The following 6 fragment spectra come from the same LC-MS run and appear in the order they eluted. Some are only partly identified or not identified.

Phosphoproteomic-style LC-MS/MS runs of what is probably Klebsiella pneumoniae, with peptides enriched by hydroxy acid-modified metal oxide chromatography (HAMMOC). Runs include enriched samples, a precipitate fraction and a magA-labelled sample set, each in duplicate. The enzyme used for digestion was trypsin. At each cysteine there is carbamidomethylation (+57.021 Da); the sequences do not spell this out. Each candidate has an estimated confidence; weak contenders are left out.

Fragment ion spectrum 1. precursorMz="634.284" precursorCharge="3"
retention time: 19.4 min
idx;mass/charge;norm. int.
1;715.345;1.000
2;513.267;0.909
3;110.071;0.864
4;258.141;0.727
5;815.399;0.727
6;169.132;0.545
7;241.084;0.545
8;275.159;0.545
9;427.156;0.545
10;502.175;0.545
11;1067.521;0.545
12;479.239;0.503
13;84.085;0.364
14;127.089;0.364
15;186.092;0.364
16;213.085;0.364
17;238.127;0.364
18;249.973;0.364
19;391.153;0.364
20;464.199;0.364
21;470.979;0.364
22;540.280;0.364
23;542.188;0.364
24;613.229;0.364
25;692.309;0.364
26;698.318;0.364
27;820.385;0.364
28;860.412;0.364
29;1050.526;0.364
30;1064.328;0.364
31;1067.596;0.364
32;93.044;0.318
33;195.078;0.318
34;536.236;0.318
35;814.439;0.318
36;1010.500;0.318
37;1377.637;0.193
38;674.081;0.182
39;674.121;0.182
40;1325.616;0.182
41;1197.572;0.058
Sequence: GQEENEM(+15.99)GPVVSDTHQK [0.90]
Stretches of unproven order: G1-M7, P9-D13, T14-H15, Q16-K17
Marked peaks: y4 513.267; H immonium 110.071; y2-NH3 258.141; y2 275.159; EENE internal 502.175; y10 1067.521; y10-NH3 1050.526; y9 1010.500; y12-H2O 1325.616

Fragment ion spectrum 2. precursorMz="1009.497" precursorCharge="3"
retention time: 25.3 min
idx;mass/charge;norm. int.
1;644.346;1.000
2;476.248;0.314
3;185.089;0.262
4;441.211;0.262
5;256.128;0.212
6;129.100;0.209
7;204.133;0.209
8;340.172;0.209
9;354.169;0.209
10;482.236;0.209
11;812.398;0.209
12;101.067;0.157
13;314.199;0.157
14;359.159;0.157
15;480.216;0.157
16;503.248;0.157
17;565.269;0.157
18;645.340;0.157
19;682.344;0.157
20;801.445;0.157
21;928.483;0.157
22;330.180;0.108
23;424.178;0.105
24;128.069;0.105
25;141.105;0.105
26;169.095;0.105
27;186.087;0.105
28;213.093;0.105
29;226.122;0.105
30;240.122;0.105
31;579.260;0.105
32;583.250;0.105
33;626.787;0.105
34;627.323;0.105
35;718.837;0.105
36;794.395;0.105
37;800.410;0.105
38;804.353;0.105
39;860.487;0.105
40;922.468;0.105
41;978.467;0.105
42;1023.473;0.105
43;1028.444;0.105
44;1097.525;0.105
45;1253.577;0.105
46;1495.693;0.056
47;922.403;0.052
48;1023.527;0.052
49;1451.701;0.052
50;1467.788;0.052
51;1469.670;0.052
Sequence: NPQPQQQTTQTTTTAAGSAADQGVPASGQGK [0.90]
Stretches of unproven order: N1-Q3, P4-Q5, Q6-T8, Q10-D21, G23-V24, P25-A26, S27-Q29, G30-K31
Marked peaks: y7 644.346; y5 476.248; PASGQ internal 441.211; PAS internal 256.128; y1-H2O 129.100; y2 204.133; b3 340.172; QPQQ internal 482.236; b5 565.269; y7 isotope 645.340; y10 928.483; y7-NH3 627.323; y9 800.410; b7-NH3 804.353; b8 922.468; b9 1023.473; y12-NH3 1097.525

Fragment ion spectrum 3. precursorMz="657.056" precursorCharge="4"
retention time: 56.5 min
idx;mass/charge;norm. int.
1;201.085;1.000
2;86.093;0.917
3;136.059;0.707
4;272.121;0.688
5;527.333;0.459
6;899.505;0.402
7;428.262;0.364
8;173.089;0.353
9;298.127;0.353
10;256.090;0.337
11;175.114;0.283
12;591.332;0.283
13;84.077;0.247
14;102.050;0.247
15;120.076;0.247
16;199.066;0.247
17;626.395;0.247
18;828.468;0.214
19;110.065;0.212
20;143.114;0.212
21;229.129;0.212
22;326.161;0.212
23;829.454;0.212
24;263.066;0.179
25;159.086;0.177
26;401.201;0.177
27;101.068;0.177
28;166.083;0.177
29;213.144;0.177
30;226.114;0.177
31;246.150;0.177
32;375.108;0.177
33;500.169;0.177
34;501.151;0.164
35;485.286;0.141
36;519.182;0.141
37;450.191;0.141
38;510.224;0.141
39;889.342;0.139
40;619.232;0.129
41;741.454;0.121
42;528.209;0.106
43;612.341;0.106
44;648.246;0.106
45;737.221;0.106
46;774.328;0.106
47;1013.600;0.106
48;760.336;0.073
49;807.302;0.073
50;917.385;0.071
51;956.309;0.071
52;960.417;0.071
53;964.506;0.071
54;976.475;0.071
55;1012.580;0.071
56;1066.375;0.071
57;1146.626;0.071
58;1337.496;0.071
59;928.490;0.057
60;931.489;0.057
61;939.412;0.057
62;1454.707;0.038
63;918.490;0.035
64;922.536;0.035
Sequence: AEAVCDQDAM(+15.99)DDVILASDVVM(+15.99)VAR [0.90]
Stretches of unproven order: A1-E2, V4-Q7, A9-D12, V13-V19, V20-V22
Marked peaks: b2 201.085; b3 272.121; y5-CH4SO 527.333; y4-CH4SO 428.262; a2 173.089; y1 175.114; y5 591.332; y6-CH4SO 626.395; y2-NH3 229.129; SDVV internal 401.201; Q immonium 101.068; y2 246.150; b8 889.342; b7 774.328; y10-CH4SO 1012.580; b12 1337.496

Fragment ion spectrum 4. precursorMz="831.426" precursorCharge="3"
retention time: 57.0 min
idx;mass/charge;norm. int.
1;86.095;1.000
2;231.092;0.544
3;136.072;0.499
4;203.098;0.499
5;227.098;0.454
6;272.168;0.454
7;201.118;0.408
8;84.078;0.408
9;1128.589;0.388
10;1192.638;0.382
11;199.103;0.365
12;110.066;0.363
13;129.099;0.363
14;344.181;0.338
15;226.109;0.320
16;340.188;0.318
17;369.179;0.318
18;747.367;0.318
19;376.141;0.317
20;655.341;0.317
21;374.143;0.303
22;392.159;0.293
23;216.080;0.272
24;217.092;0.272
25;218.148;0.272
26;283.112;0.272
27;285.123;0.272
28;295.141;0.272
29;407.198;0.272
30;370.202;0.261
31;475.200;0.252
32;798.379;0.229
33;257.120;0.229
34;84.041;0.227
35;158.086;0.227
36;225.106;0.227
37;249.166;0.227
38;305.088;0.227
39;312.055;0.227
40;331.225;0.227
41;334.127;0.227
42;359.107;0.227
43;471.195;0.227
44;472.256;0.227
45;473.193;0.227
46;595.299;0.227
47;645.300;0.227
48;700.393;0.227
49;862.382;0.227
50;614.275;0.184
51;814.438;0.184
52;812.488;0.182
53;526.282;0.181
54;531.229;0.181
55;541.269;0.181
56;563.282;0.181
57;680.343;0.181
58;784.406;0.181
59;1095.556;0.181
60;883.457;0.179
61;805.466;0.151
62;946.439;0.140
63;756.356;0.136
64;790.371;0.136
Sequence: TELAGVSGCAVAIAPPEM(+15.99)YLDLAK [0.90]
Stretches of unproven order: T1-E2, A4-G5, V6-A10, V11-A14, P16-D21, A23-K24
Marked peaks: L/I immonium 86.095; b2 231.092; a2 203.098; y2-NH3 201.118; K-NH3 immonium 84.078; y10-CH4SO 1128.589; y10 1192.638; b3 344.181; PEM(+15.99) internal 374.143; y2 218.148; SGC internal 305.088; y3 331.225; PPEM(+15.99) internal 471.195; b5 472.256; y12-NH3²⁺ 680.343; y9 1095.556; b10 946.439

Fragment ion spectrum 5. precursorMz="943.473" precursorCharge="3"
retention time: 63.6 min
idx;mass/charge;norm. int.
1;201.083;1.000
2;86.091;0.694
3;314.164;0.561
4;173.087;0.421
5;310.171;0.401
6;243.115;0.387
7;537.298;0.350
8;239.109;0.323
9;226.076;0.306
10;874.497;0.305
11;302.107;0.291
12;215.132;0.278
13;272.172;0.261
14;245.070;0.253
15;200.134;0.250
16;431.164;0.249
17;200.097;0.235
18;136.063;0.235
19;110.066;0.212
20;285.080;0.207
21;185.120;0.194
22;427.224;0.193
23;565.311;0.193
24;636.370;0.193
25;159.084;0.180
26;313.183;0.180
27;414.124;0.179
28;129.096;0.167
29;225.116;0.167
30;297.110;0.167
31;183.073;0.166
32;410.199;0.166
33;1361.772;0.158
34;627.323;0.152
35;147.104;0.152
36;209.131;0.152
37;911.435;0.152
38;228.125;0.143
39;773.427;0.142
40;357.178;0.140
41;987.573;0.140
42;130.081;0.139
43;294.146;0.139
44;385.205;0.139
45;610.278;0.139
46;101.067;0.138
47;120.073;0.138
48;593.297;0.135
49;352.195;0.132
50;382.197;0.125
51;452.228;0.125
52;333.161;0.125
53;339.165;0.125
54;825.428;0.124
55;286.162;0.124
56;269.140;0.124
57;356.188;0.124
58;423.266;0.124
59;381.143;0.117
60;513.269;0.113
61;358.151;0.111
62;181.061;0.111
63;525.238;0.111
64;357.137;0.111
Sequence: GAIADQIAGEMQKSGGLM(+15.99)TKEDLASYK [0.30] / GAIADQIAGEM(+15.99)QKSGGLMTKEDLASYK [0.30]
These differ only in where the modification sits.
Marked peaks, assuming the first: y2 310.171; b4 313.183; b5-H2O 410.199; a2 101.067; y7 825.428
Likely also present: AEIAQNLWDEIGQGSTEITHVNLYK [z=3] - b2 201.083; b4 385.205; y3 423.266; b5 513.269; y4 537.298; y5 636.370; y6 773.427; y8 987.573

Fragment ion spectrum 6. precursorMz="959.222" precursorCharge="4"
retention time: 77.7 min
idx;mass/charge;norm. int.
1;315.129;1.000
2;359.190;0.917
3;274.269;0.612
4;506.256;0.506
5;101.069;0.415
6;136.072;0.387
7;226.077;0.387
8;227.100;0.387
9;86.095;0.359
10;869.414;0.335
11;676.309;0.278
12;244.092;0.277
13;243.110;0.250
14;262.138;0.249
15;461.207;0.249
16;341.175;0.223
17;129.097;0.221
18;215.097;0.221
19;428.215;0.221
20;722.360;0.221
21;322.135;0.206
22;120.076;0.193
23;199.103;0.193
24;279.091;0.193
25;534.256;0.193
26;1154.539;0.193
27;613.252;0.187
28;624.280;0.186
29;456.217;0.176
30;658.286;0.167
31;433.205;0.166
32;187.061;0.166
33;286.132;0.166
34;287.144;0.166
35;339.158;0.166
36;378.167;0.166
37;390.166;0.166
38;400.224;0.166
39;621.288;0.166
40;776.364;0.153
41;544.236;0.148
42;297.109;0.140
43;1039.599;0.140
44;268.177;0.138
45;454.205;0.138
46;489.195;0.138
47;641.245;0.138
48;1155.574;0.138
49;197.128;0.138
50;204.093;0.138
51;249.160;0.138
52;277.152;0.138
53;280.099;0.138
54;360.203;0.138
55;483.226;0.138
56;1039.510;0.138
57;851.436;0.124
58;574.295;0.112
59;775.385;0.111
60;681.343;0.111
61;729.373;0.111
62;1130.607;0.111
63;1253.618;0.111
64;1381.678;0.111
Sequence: ADQLPEYATNVNQLYDVLYNQAGVDGLFTDFPDK [0.90]
Stretches of unproven order: A1-Q3, P5-Q21, A22-G23, G26-L27, D33-K34
Marked peaks: b3 315.129; y3 359.190; y4 506.256; Q immonium 101.069; L/I immonium 86.095; y7 869.414; y2 262.138; PEYA internal 461.207; y3-H2O 341.175; b4 428.215; y6 722.360; y10 1154.539; NVNQ internal 456.217; DGLF internal 433.205; a3 287.144; YDV internal 378.167; PEY internal 390.166; a4 400.224; y5 621.288; b3-H2O 297.109; y8-NH3²⁺ 483.226; y9 1039.510; y11 1253.618; y13 1381.678